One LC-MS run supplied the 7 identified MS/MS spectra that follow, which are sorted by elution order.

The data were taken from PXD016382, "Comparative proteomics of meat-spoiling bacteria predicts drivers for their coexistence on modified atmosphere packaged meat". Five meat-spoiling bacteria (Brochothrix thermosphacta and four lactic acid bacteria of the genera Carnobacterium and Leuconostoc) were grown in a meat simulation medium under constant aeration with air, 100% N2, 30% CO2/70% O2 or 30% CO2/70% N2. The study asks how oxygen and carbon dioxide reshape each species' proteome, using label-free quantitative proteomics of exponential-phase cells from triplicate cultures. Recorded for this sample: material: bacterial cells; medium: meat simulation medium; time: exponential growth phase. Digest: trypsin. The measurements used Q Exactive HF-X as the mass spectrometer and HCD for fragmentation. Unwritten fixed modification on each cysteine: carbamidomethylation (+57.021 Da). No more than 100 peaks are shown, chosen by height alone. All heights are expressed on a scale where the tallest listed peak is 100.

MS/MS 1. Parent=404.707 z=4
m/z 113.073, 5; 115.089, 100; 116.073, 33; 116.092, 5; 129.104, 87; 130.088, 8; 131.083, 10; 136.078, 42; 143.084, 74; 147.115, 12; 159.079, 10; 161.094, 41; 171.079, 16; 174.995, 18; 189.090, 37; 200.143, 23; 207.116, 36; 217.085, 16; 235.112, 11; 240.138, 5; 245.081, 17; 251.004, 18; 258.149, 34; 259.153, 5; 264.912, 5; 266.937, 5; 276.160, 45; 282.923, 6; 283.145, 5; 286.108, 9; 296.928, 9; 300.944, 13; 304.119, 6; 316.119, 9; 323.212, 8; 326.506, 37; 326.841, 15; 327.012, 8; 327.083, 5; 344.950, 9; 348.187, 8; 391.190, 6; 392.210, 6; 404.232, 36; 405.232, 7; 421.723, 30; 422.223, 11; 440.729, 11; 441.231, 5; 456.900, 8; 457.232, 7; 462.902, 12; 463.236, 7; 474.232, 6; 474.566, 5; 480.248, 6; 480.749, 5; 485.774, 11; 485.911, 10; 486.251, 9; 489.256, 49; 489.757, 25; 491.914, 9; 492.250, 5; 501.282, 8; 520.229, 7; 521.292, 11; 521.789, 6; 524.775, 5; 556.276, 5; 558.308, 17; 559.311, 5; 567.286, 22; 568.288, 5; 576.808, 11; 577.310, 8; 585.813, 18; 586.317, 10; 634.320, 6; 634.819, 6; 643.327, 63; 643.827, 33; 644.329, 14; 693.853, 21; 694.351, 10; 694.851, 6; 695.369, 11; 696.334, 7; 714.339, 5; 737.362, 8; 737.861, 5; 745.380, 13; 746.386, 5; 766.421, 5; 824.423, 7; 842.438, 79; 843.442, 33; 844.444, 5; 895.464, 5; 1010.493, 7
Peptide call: AASTDEAKPPKEDEK
Chance of being right: 99%
Lower-ranked matches: none in contention
Cleavages seen: 12 of 14; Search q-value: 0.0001; Observed mass: 1614.799 Da
What each peak is:
a2 115.089
a2 isotope 116.092
y1-18 129.104
y1-17 130.088
internal AS-28 131.083
b2 143.084
y1 147.115
internal AS 159.079
internal ST-28 161.094
internal ST-18 171.079
internal ST 189.090
internal AK 200.143
internal TD 217.085
internal DE 245.081
y2-18 258.149
y2-18 isotope 259.153
y2 276.160
internal STD-18 286.108
internal STD 304.119
internal DEA 316.119
internal KPP 323.212
y3 391.190
y7(2+) 421.723
y7(2+) isotope 422.223
y12(3+) 462.902
y12(3+) isotope 463.236
y8(2+) 485.774
y13(3+) 491.914
y13(3+) isotope 492.250
y4 520.229
y9(2+) 521.292
y9(2+) isotope 521.789
internal PPKED 567.286
internal PPKED isotope 568.288
y10-18(2+) 576.808
y10-18(2+) isotope 577.310
y10(2+) 585.813
y10(2+) isotope 586.317
y11-18(2+) 634.320
y11-18(2+) isotope 634.819
y11(2+) 643.327
y11(2+) isotope 643.827
y11(2+) 2nd isotope 644.329
y12(2+) 693.853
y12(2+) isotope 694.351
y12(2+) 2nd isotope 694.851
internal PPKEDE 696.334
y13(2+) 737.362
y13(2+) isotope 737.861
y6 745.380
y6 isotope 746.386
y7-18 824.423
y7 842.438
y7 isotope 843.442
y7 2nd isotope 844.444

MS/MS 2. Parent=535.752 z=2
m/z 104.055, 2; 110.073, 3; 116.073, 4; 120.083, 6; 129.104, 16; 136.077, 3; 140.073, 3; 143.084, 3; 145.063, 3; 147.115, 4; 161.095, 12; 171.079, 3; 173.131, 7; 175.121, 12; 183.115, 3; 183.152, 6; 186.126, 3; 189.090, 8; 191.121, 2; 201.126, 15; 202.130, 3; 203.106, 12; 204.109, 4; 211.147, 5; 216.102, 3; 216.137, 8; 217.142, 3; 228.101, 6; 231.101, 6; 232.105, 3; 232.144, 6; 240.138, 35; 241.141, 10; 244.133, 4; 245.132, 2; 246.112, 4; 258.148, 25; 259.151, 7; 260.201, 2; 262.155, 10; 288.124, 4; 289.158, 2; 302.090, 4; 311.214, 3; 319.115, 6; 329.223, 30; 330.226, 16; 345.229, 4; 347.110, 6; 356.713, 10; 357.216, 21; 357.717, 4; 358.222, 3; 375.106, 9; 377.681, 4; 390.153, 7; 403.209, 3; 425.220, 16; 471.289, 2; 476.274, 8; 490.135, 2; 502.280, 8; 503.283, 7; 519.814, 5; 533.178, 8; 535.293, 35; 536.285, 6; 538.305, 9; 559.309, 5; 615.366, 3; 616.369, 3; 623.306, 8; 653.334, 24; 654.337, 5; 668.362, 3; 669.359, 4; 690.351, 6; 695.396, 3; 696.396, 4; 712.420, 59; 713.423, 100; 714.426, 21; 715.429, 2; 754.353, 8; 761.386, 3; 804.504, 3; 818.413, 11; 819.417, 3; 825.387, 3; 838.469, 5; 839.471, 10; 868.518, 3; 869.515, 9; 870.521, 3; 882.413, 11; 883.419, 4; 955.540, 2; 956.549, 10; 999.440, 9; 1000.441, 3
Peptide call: TSGAMM[Oxidation]MLGR
Chance of being right: 85%
Lower-ranked matches: another sequence or form 15%
Cleavages seen: 8 of 9; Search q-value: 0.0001; Observed mass: 1069.489 Da
What each peak is:
imm(M) 104.055
a2 161.095
b2-18 171.079
y1 175.121
b2 189.090
b3-18 228.101
y2 232.144
b3 246.112
y3 345.229
y6(2+) 377.681
y4 476.274
y5-64 559.309
y5 623.306
y6-64 690.351
y6 754.353
y7-64 761.386
y8-64 818.413
y8-64 isotope 819.417
y7 825.387
y8 882.413
y8 isotope 883.419

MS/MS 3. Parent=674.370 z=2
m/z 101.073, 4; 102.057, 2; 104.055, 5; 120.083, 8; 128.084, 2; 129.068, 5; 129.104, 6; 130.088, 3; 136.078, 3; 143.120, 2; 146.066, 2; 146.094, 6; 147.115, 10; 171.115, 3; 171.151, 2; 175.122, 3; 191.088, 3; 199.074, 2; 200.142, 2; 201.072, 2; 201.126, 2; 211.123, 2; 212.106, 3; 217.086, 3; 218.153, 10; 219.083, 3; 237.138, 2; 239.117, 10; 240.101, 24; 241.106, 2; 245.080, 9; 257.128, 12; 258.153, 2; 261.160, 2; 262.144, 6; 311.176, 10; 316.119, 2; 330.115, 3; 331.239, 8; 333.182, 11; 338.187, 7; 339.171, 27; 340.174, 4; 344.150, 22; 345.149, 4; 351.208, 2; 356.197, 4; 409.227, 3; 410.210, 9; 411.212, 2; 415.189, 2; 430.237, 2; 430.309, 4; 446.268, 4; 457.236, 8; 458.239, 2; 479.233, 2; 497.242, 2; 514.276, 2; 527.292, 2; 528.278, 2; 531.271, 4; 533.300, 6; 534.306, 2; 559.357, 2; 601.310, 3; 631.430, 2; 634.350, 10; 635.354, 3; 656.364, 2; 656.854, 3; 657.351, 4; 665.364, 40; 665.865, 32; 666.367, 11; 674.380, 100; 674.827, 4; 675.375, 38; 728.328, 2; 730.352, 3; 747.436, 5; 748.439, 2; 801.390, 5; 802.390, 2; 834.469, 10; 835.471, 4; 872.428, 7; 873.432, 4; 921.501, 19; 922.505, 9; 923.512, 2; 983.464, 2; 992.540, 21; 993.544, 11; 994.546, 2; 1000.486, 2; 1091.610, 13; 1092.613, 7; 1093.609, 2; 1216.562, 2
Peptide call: QQVASSITSIADK
Chance of being right: 99%
Lower-ranked matches: none in contention
Cleavages seen: 11 of 12; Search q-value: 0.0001; Observed mass: 1346.725 Da
What each peak is:
a1 101.073
y1-18 129.104
y1-17 130.088
internal VA-28 143.120
y1 147.115
internal VA 171.115
internal SI 201.126
b2-18 239.117
b2-17 240.101
b2-17 isotope 241.106
b2 257.128
y2 262.144
y3 333.182
b3-18 338.187
b3-17 339.171
b3-17 isotope 340.174
b3 356.197
b4-18 409.227
b4-17 410.210
b4-17 isotope 411.212
y4 446.268
b5-17 497.242
y5 533.300
y5 isotope 534.306
y6 634.350
y6 isotope 635.354
p-18(2+) 665.364
p-18(2+) isotope 665.865
p-18(2+) 2nd isotope 666.367
y7 747.436
y7 isotope 748.439
y8 834.469
y8 isotope 835.471
y9 921.501
y9 isotope 922.505
y9 2nd isotope 923.512
y10 992.540
y10 isotope 993.544
y10 2nd isotope 994.546
y11 1091.610
y11 isotope 1092.613
y11 2nd isotope 1093.609
Another precursor seems to contribute: MSEQAAESYGFK, charge 2, m/z 674.31; its peaks: b2 219.083, y3 351.208, y4 514.276, y5 601.310, y6 730.352, y7 801.390, y8 872.428, y9 1000.486, y11 1216.562

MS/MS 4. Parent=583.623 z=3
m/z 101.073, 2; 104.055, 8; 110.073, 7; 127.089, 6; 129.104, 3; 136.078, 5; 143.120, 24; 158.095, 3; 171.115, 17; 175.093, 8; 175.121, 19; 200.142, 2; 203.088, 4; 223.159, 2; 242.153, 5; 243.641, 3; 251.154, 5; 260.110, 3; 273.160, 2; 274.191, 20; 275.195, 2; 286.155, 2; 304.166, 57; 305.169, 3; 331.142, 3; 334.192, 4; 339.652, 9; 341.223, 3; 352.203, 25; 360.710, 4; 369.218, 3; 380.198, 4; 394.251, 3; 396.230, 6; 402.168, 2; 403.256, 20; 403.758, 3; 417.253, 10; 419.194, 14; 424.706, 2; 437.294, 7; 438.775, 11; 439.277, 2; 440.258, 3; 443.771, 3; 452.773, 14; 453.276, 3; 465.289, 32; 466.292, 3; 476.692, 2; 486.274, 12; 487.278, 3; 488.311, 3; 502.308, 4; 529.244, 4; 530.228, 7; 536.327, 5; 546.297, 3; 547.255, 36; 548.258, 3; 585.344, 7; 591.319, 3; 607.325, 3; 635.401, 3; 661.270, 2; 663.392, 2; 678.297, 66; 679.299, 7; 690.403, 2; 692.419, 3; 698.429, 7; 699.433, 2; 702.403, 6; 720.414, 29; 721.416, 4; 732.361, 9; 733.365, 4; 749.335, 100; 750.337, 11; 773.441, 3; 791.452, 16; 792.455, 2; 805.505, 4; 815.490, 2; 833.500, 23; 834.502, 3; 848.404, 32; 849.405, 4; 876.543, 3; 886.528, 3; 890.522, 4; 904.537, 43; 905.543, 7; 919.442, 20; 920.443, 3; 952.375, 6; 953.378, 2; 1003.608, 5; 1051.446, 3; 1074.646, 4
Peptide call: MYHDAGYNVLVPDVR
Chance of being right: 90%
Lower-ranked matches: none in contention
Cleavages seen: 6 of 14; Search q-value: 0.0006; Observed mass: 1747.847 Da
What each peak is:
imm(M) 104.055
imm(H) 110.073
imm(Y) 136.078
y1-17 158.095
y1 175.121
y4(2+) 243.641
y2 274.191
y2 isotope 275.195
b8(2+) 476.692
y4 486.274
y4 isotope 487.278
y5 585.344
y6 698.429
y6 isotope 699.433
b8 952.375
b8 isotope 953.378
b9 1051.446

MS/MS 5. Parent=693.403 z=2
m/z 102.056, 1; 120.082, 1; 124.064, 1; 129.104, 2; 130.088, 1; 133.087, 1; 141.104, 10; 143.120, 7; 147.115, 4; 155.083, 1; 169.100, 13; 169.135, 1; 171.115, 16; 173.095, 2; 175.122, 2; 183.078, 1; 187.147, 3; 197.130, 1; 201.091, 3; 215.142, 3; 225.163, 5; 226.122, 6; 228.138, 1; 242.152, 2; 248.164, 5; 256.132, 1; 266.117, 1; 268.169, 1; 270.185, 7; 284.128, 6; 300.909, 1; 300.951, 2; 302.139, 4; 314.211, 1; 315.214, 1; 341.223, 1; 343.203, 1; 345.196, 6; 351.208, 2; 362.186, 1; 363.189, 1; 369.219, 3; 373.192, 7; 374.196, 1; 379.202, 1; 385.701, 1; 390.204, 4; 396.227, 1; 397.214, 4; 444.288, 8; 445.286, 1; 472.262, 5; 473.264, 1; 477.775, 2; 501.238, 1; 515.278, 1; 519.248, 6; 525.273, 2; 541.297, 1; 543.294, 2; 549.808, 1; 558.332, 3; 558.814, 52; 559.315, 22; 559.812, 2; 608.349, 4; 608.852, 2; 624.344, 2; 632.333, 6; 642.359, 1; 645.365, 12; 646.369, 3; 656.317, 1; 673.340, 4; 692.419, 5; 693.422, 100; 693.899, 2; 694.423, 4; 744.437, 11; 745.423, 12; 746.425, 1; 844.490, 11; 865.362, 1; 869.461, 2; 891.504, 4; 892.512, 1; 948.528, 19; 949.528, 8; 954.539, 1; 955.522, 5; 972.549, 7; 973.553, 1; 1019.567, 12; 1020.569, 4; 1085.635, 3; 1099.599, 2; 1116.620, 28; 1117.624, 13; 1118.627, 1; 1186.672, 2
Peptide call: GLVPAGFVSNPVTK
Chance of being right: 99%
Lower-ranked matches: none in contention
Cleavages seen: 11 of 13; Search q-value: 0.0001; Observed mass: 1384.791 Da
What each peak is:
imm(F) 120.082
y1-18 129.104
y1-17 130.088
internal PA-28 141.104
a2 143.120
y1 147.115
internal PA 169.100
internal VP-28 169.135
b2 171.115
internal VP 197.130
internal PAG 226.122
y2 248.164
internal VPA 268.169
b3 270.185
internal PAGF 373.192
internal PAGF isotope 374.196
y4 444.288
internal PAGFV 472.262
internal PAGFV isotope 473.264
y11-18(2+) 549.808
y5 558.332
y11(2+) 558.814
y11(2+) isotope 559.315
y11(2+) 2nd isotope 559.812
y12(2+) 608.349
y12(2+) isotope 608.852
y6 645.365
y6 isotope 646.369
y7 744.437
y8 891.504
y8 isotope 892.512
y9 948.528
y9 isotope 949.528
y10 1019.567
y10 isotope 1020.569
y11-17 1099.599
y11 1116.620
y11 isotope 1117.624
y11 2nd isotope 1118.627
Another precursor seems to contribute: EATLQVLIENEK, charge 2, m/z 693.89; its peaks: b2 201.091, b3 302.139, y3 390.204, y4 519.248, y5 632.333, b6 642.359, y6 745.423, y7 844.490, y8 972.549, y9 1085.635

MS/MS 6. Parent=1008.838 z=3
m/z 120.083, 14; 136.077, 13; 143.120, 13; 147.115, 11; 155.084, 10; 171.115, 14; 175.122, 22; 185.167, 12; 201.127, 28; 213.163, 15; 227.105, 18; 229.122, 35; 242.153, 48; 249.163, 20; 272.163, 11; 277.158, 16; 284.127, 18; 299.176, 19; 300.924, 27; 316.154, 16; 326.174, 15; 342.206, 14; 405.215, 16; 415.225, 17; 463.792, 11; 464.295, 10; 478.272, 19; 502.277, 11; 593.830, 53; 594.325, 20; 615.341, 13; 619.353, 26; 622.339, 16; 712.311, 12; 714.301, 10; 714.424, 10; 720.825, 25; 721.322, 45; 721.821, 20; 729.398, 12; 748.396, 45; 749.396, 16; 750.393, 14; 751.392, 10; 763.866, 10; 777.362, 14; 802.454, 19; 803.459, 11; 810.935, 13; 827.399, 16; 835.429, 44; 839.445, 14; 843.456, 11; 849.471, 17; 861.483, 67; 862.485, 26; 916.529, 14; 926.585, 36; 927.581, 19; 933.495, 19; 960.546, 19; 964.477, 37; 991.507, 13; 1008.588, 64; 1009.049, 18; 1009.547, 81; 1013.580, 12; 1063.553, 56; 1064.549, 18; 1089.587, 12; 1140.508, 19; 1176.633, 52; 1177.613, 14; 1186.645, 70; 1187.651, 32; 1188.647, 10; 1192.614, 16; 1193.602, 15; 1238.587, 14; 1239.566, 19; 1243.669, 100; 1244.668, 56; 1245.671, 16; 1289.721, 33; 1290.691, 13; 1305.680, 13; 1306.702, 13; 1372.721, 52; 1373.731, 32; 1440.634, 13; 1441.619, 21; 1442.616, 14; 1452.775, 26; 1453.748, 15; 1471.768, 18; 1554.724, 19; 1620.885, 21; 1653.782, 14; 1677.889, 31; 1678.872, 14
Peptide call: ETNDGSDHGLLVSDIVEGPEVIETLTER
Chance of being right: 99%
Lower-ranked matches: none in contention
Cleavages seen: 13 of 27; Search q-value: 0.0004; Observed mass: 3023.492 Da
What each peak is:
y1 175.122
internal EGP 284.127
internal SDI 316.154
internal PEV 326.174
internal IVE 342.206
y3 405.215
internal LVSD 415.225
y10(2+) 593.830
y5 619.353
y11(2+) 622.339
b14-17(2+) 712.311
b14(2+) 720.825
y6 748.396
y6 isotope 749.396
y6 2nd isotope 750.393
y6 3rd isotope 751.392
b15(2+) 777.362
y7-18 843.456
y7 861.483
y7 isotope 862.485
y8 960.546
y18-17(2+) 991.507
y9 1089.587
y10 1186.645
y10 isotope 1187.651
y10 2nd isotope 1188.647
b12 1238.587
y11 1243.669
y11 isotope 1244.668
y11 2nd isotope 1245.671
y12 1372.721
y12 isotope 1373.731
b14 1440.634
y13-18 1453.748
y13 1471.768

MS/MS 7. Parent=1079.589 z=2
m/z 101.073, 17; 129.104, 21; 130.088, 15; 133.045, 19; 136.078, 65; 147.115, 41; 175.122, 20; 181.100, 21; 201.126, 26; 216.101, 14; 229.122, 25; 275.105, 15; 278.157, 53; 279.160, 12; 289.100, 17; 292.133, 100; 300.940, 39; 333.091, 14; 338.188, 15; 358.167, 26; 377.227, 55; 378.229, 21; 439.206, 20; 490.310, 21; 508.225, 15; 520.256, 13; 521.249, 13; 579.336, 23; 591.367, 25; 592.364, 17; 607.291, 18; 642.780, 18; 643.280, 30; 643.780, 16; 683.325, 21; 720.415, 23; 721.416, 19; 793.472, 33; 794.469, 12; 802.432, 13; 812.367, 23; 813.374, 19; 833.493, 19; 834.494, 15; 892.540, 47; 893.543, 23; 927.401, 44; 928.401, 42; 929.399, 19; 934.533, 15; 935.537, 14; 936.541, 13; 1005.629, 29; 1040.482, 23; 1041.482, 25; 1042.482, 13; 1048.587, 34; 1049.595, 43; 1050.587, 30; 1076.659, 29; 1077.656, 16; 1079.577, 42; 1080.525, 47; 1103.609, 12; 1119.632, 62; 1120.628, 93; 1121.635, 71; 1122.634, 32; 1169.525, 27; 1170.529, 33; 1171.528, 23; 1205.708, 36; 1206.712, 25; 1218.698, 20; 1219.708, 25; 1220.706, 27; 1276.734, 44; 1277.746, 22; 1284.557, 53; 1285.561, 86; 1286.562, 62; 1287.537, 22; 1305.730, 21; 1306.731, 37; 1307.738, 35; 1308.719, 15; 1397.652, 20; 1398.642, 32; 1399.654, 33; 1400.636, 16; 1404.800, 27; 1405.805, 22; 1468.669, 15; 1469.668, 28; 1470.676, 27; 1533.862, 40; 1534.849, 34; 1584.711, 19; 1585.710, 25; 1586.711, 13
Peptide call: YQFSVEQAEAIVTLQLYR
Chance of being right: 90%
Lower-ranked matches: none in contention
Cleavages seen: 13 of 17; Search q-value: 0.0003; Observed mass: 2157.163 Da
What each peak is:
imm(Q) 101.073
imm(Y) 136.078
y1 175.122
b2-17 275.105
b2 292.133
y2 338.188
b3 439.206
b4-18 508.225
y4 579.336
b5-18 607.291
y6 793.472
y6 isotope 794.469
y7 892.540
y7 isotope 893.543
y8 1005.629
y9 1076.659
y9 isotope 1077.656
p(2+) 1079.577
y10 1205.708
y10 isotope 1206.712
y11 1276.734
y11 isotope 1277.746
y12 1404.800
y12 isotope 1405.805
y13 1533.862
Another precursor seems to contribute: YREAYEDLEDIADGCQSVANTLETIVMK, charge 3, m/z 1078.52; its peaks: y1 147.115, y2 278.157, y3 377.227, y4 490.310, b4 520.256, y5 591.367, b5 683.325, b6 812.367, y7 833.493, b7 927.401, b8 1040.482, y9 1048.587, y10 1119.632, b9 1169.525, y11 1218.698, b10 1284.557, y12 1305.730, b11 1397.652